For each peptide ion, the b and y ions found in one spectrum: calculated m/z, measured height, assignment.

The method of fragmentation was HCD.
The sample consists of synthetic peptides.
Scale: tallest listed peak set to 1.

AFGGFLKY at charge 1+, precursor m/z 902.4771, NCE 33
219.113|0.140 = b2
276.134|0.090 = b3
310.176|1.000 = y2
333.156|0.910 = b4
423.260|0.320 = y3
480.224|0.690 = b5
570.329|0.070 = y4
593.308|0.270 = b6
627.350|0.060 = y5
684.372|0.200 = y6
721.403|0.080 = b7
831.440|0.050 = y7

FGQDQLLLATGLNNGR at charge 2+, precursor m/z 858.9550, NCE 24
175.119|0.010 = y1
205.097|0.010 = b2
232.140|0.040 = y2
333.156|0.070 = b3
346.183|0.040 = y3
448.183|0.120 = b4
460.226|0.120 = y4
573.310|0.050 = y5
576.241|0.090 = b5
630.332|0.340 = y6
689.325|0.160 = b6
731.379|0.520 = y7
756.910|0.020 = y14++
802.409|1.000 = b7
915.493|0.800 = b8
986.531|0.100 = b9
1028.585|0.470 = y10
1087.578|0.040 = b10
1141.669|0.160 = y11
1144.600|0.010 = b11
1257.684|0.010 = b12
1269.727|0.070 = y12
1384.754|0.060 = y13

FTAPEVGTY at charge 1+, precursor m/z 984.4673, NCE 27
283.129|0.040 = y2
320.160|0.030 = b3
340.150|0.020 = y3
417.213|0.030 = b4
439.219|0.110 = y4
546.256|0.160 = b5
568.261|0.010 = y5
645.324|0.170 = b6
665.314|1.000 = y6
702.346|0.050 = b7
736.351|0.170 = y7
803.393|0.050 = b8

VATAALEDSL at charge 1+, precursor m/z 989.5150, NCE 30
171.113|0.170 = b2
219.134|0.080 = y2
272.160|0.260 = b3
334.161|0.130 = y3
343.198|0.280 = b4
414.235|1.000 = b5
463.203|0.110 = y4
527.319|0.320 = b6
576.288|0.140 = y5
647.325|0.100 = y6
771.388|0.090 = b8

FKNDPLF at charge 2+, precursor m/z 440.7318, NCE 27
166.086|1.000 = y1
253.124|0.020 = b4++
276.171|0.060 = b2
279.170|0.070 = y2
301.650|0.190 = b5++
358.192|0.120 = b6++
376.223|0.100 = y3
390.214|0.020 = b3
505.241|0.270 = b4
602.293|0.310 = b5
605.293|0.010 = y5
715.377|0.610 = b6
733.388|0.120 = y6

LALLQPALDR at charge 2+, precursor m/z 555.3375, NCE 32
175.119|0.120 = y1
185.128|0.350 = b2
290.146|0.030 = y2
298.213|0.390 = b3
403.230|0.020 = y3
411.297|0.060 = b4
474.267|0.030 = y4
539.355|0.020 = b5
571.320|1.000 = y5
699.378|0.390 = y6
812.462|0.300 = y7
925.547|0.150 = y8
996.584|0.050 = y9

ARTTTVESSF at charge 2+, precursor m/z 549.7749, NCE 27
166.086|0.720 = y1
228.146|0.010 = b2
253.118|0.600 = y2
315.682|0.030 = b6++
340.150|0.140 = y3
380.203|0.120 = b7++
423.719|0.070 = b8++
430.241|0.040 = b4
467.235|0.020 = b9++
469.193|0.060 = y4
531.289|0.170 = b5
630.357|0.590 = b6
759.400|1.000 = b7
846.432|0.670 = b8
933.464|0.700 = b9

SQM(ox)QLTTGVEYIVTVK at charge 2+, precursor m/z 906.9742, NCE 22
147.113|0.083 = y1
216.098|0.104 = b2
246.181|0.062 = y2
347.229|0.250 = y3
363.133|0.125 = b3
446.297|0.167 = y4
491.192|0.229 = b4
559.381|0.062 = y5
604.276|0.479 = b5
705.324|0.188 = b6
722.445|0.083 = y6
799.429|0.771 = y14++
806.371|0.125 = b7
851.487|0.208 = y7
950.556|0.104 = y8
962.461|0.083 = b9
1007.577|0.562 = y9
1091.504|0.021 = b10
1108.625|0.542 = y10
1209.672|1.000 = y11
1254.567|0.062 = b11
1322.757|0.312 = y12
1367.651|0.062 = b12
1450.815|0.271 = y13
1466.720|0.125 = b13
1597.851|0.062 = y14

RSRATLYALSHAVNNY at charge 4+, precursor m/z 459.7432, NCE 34
182.081|0.140 = y1
200.624|0.010 = b3++
286.667|0.040 = b5++
343.209|0.240 = b6++
419.567|0.610 = b11+++
424.741|0.400 = b7++
443.246|0.340 = b12+++
459.227|0.050 = y8++
460.259|0.570 = b8++
476.269|0.090 = b13+++
514.283|0.150 = b14+++
516.801|0.200 = b9++
552.297|0.060 = b15+++
560.317|1.000 = b10++
628.847|0.190 = b11++
664.365|0.120 = b12++
770.921|0.020 = b14++

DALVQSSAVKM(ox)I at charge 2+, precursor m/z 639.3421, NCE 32
132.102|0.020 = y1
187.071|0.360 = b2
279.137|0.180 = y2
300.155|1.000 = b3
399.224|0.190 = b4
407.232|0.420 = y3
440.234|0.020 = y8++
489.768|0.010 = y9++
506.301|0.100 = y4
527.282|0.030 = b5
577.338|0.070 = y5
614.314|0.020 = b6
664.370|0.110 = y6
751.402|0.260 = y7
772.384|0.020 = b8
871.452|0.030 = b9
879.460|0.220 = y8
978.529|0.130 = y9
1091.613|0.020 = y10
1146.582|0.010 = b11

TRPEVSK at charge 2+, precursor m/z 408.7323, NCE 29
147.113|0.590 = y1
234.145|0.500 = y2
242.629|0.030 = b4++
258.156|0.190 = b2
292.164|0.020 = b5++
333.213|0.110 = y3
484.251|1.000 = b4
559.309|0.190 = y5
583.320|0.690 = b5
670.352|0.430 = b6

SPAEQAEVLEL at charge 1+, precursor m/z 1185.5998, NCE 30
185.092|0.100 = b2
256.129|0.170 = b3
385.172|0.440 = b4
513.230|0.500 = b5
584.267|0.550 = b6
713.310|1.000 = b7
812.378|0.620 = b8
925.463|0.220 = b9
1054.505|0.090 = b10

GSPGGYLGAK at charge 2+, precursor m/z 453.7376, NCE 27
145.061|0.030 = b2
147.113|0.010 = y1
275.171|0.010 = y3
381.711|1.000 = y8++
608.340|0.030 = y6
665.362|0.120 = y7
762.414|0.070 = y8

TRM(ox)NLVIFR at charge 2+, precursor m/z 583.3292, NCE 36
175.119|1.000 = y1
258.156|0.150 = b2
260.121|0.020 = b4++
316.663|0.070 = b5++
322.187|0.240 = y2
435.271|0.280 = y3
519.234|0.030 = b4
534.340|0.310 = y4
632.318|0.080 = b5
647.424|0.230 = y5
731.387|0.180 = b6
761.467|0.380 = y6
908.502|0.110 = y7